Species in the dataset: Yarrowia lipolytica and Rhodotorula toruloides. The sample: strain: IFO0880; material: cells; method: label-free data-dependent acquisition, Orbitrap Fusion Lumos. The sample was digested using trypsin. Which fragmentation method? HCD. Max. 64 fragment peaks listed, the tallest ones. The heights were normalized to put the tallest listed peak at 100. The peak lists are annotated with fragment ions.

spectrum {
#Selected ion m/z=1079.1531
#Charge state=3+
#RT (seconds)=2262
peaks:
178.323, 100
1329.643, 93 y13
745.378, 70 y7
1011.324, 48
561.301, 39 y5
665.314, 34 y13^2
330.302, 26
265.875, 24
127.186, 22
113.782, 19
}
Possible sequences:
- GHGSGSSFGNESALSTSAGNTPQSSANPSPTSTR (prob. 60%)
- something else (prob. 40%)